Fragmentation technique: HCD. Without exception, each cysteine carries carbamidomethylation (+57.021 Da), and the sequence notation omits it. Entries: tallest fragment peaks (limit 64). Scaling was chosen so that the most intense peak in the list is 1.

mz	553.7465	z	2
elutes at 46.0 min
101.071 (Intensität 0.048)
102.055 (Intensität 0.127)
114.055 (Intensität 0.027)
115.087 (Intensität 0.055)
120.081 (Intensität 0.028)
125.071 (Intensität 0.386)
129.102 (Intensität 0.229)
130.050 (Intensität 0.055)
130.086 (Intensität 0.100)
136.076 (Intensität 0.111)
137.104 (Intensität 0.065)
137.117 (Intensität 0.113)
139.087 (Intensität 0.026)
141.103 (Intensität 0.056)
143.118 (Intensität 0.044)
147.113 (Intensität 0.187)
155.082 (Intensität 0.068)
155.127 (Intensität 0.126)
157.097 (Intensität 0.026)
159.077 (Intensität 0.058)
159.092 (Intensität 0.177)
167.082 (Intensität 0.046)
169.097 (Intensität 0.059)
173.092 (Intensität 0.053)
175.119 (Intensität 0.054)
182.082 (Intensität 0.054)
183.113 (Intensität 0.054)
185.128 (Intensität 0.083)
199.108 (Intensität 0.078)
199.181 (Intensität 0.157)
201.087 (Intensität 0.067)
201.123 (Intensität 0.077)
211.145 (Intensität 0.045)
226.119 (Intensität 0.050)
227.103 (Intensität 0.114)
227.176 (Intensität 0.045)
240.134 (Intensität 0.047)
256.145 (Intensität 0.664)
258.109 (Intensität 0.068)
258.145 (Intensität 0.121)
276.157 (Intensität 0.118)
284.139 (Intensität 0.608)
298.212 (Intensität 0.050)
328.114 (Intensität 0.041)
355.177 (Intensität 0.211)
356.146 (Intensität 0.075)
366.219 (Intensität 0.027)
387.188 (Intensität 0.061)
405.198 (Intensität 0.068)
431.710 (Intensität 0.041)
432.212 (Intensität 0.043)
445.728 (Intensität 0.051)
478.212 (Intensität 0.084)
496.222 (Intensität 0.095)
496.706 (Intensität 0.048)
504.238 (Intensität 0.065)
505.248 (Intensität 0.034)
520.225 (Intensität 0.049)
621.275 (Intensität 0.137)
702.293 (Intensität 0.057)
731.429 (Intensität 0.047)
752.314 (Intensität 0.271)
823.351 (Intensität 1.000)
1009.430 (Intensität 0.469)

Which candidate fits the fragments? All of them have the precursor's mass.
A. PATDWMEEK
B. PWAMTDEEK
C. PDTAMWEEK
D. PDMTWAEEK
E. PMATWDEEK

Option B: PWAMTDEEK. Counting the matched b and y ions gives 6 for A, 11 for B, 5 for C, 5 for D and 6 for E.

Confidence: high
Fragment matches: 102.055 imm E, 129.102 y(1)-H2O, 130.086 y(1)-NH3, 147.113 y(1), 159.092 imm W, 256.145 a(2), 258.145 y(2)-H2O, 276.157 y(2), 284.139 b(2), 355.177 b(3), 387.188 y(3)-H2O, 405.198 y(3), 496.706 y(8)-NH3²⁺, 520.225 y(4), 621.275 y(5), 702.293 b(6), 752.314 y(6), 823.351 y(7), 1009.430 y(8)